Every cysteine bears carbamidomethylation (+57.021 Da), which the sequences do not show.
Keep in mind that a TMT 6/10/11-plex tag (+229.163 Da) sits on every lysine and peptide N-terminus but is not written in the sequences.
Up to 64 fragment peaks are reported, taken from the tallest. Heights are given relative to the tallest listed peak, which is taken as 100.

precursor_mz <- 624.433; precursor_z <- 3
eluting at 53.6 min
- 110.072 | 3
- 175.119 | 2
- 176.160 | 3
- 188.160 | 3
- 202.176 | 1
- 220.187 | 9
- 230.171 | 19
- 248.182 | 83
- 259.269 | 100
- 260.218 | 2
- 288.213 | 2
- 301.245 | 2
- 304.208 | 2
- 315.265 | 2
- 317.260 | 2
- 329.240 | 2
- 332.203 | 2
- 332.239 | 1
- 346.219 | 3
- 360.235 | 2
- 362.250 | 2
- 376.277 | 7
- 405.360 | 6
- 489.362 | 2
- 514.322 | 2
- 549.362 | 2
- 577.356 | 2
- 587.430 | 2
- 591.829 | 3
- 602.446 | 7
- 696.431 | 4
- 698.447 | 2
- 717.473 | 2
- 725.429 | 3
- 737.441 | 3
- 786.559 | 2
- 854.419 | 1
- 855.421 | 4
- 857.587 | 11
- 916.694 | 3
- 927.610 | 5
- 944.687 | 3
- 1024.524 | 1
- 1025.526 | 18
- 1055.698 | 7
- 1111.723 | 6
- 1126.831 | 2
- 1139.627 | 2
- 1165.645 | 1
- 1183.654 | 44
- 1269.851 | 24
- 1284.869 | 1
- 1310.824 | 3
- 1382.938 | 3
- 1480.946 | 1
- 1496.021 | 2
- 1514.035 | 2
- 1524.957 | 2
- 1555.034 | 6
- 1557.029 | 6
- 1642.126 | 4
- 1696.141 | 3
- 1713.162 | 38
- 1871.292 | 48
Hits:
- KKPLDIIK - very likely, 90%
Calculated mass: 1870.2791 Da
Explained intensity: 23%
Bonds covered: 6 of 7
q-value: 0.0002
Taxon: Bacillus subtilis
Ion assignments: 230.171: whole tag, 376.277: y1, 489.362: y2, 587.430: b1, 602.446: y3, 717.473: y4, 916.694: a2, 927.610: y6, 944.687: b2, 1269.851: b5, 1284.869: y7, 1382.938: b6, 1496.021: b7, 1871.292: parent

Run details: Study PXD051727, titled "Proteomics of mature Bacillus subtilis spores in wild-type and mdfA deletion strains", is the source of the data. Organism of origin: Bacillus subtilis PY79. Conditions of this sample: strain: PY79; material: mature spores; extract: high pH reversed-phase peptide fraction; fraction: 8. The protein sample was treated with trypsin for digestion. MS instrument: Orbitrap Fusion.